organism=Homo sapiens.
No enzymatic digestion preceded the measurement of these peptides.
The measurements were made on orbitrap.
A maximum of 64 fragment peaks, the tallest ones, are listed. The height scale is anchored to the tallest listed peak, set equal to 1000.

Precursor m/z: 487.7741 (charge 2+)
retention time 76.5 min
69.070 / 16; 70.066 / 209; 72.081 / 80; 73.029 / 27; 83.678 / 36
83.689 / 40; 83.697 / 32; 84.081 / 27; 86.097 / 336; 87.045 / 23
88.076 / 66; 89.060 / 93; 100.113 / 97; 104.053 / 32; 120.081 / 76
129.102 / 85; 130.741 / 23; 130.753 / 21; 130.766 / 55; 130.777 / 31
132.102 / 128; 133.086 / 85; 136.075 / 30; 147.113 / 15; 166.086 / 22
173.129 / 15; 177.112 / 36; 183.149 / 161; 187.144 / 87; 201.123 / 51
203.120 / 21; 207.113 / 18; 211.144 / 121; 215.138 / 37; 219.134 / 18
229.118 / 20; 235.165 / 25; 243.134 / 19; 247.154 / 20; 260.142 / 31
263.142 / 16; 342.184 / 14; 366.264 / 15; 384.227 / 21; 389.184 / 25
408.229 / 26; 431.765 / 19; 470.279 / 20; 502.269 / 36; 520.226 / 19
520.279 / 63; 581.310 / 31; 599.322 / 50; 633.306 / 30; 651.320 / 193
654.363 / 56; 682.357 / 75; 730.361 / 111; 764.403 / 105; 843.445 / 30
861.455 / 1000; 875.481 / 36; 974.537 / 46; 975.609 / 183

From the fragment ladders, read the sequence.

Neutral mass 973.534 Da (precursor m/z 487.7741, 2+).

y ladder as read from the C-terminus, with water plus a proton (19.018) as the base:
y1 132.102: +113.084 = L/I
y2 263.142: +131.040 = M
y4 520.279: +257.137 = possibly E + K, or R + T
y5 651.320: +131.041 = M
y6 764.403: +113.083 = L/I
y7 861.455: +97.052 = P
From the last y ion up to MH+: 113.09 = L/I

Beginning at a proton (1.007), read the b ions from the N-terminus:
b2 211.144: +210.137 = possibly L/I + P
b? 843.445: +632.301 = a gap that this step does not resolve
Gap between the last b ion and the whole peptide (MH+, less water): 113.09 = L/I

From these steps alone: LPLM[257.137 Da]ML. Each L may be isoleucine.

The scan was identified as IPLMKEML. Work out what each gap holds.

The gap of 257.137 is KE, calculated 257.138.
The whole peptide comes to 973.534 Da, against 973.534 measured.

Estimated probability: 99%
Peaks accounted for:
ion	m/z
imm(P)	70.07
imm(K-NH3)	84.08
imm(L/I)	86.10
imm(M)	104.05
y1	132.10
a2	183.15
b2	211.14
internal MK	260.14
y2	263.14
internal PLM	342.18
internal MKE	389.18
internal PLMK	470.28
y4-H2O	502.27
internal MKEM	520.23
y4	520.28
internal PLMKE	599.32
y5-H2O	633.31
y5	651.32
internal PLMKEM	730.36
y6	764.40
b7	843.45
y7	861.46
precursor	974.54